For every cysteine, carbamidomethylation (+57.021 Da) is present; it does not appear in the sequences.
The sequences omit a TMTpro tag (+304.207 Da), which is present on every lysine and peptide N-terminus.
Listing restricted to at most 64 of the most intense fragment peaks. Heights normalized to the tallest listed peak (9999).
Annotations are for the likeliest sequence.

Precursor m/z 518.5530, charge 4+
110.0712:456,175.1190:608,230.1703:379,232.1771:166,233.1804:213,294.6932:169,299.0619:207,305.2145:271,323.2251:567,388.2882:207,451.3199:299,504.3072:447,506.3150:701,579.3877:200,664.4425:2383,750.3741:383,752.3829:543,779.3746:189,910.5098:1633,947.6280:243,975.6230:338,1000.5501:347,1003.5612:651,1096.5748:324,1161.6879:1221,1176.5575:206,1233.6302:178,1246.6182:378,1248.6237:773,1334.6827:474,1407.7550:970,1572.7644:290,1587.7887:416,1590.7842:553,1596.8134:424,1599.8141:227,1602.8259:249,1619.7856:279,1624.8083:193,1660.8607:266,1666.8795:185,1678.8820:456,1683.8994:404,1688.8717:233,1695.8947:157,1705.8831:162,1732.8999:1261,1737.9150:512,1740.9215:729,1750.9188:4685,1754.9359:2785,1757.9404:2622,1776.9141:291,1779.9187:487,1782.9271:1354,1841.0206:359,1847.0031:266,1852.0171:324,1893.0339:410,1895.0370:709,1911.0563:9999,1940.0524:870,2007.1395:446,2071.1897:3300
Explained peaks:
175.1190  y1 +R
664.4425  y3 +GK
910.5098  y5 +MD
1096.5748  y7 +AD
1233.6302  y8 +H
1334.6827  y9 +T
975.6230  b3 +KTH
1161.6879  b5 +AD
1407.7550  b7 +MD
947.6280  a3
2071.1897  precursor
110.0712  imm(H)
305.2145  intact tag
Possible peptides:
#1 KTHADMDGKR (firm, 99%)
Mods: only the fixed ones
Chemical formula: C70[13C]21H154N20[15N]6O25S
Error: +0.2 ppm
Cleavages seen: 6 of 9
Source protein: Pleckstrin and Sec7 domain containing 2 (Psd2, A0ABK0L6K1)
Protein positions: 582-591
Observed mass: 2070.183 Da
Order taken from the database: A4-D5, M6-D7, G8-K9

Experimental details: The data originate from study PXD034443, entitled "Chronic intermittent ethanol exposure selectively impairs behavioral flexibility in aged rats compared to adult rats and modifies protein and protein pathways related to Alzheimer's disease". The origin of the sample is Rattus norvegicus. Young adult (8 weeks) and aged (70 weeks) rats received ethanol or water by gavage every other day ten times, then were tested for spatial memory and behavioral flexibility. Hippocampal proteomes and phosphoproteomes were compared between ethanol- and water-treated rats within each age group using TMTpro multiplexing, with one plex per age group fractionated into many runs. Sample details: material: hippocampus; time: aged (70 weeks old at start); tmt mix: ethanol gavage and water gavage rats; fraction: 10. Proteolysis: trypsin. The measurements were made on Q Exactive HF.